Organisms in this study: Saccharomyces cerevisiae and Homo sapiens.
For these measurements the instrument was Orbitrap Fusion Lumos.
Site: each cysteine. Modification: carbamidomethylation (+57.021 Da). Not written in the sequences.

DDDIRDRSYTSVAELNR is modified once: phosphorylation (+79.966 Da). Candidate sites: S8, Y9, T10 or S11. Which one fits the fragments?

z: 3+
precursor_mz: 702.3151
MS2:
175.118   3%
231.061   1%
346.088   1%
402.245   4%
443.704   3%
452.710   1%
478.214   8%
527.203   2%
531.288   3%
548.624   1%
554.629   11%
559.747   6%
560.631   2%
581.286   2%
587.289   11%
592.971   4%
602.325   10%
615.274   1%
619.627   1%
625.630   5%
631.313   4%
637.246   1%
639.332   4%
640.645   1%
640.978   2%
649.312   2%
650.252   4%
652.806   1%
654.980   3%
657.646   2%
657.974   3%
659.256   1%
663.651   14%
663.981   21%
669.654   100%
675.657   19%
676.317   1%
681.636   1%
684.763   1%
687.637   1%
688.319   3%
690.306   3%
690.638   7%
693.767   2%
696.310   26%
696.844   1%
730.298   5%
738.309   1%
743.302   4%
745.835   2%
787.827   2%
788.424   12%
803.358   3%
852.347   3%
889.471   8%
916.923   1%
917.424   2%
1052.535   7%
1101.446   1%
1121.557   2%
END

The answer is S8, corresponding to DDDIRDRS[Phospho]YTSVAELNR. b(8)²⁺ at 527.203 and y(9) at 1052.535 will fit S8 but will not fit Y9. Looking at b(8)²⁺ at 527.203, y(8) at 889.471 and y(9) at 1052.535, the match is with S8, not with T10. The ions y(7) at 788.424, y(8) at 889.471 and y(9) at 1052.535 fit S8 and not S11.

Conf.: 99%
Marked peaks:
p-H3PO4³⁺ 669.654
p-H2O³⁺ 696.310
y(7) 788.424
y(14)³⁺ 587.289
y(5) 602.325
y(8) 889.471
b(8)-H3PO4²⁺ 478.214
y(9) 1052.535
b(9)-H3PO4²⁺ 559.747
y(15)³⁺ 625.630
b(6) 730.298
b(10)-H2O²⁺ 650.252
y(3) 402.245
b(12)-H2O²⁺ 743.302
y(11)-H3PO4²⁺ 639.332
y(11)²⁺ 688.319
y(1) 175.118
b(7)²⁺ 443.704
b(14)-H3PO4²⁺ 803.358
y(4) 531.288
b(14)²⁺ 852.347
b(16)-H3PO4²⁺ isotope 917.424
b(11)-H2O²⁺ 693.767
b(13)²⁺ 787.827
b(8)²⁺ 527.203
y(10)-H3PO4 1121.557
y(12)²⁺ 745.835
b(16)-H3PO4²⁺ 916.923
b(3) 346.088
b(5) 615.274
y(12)-H3PO4²⁺ 696.844
b(2) 231.061
b(10)²⁺ 659.256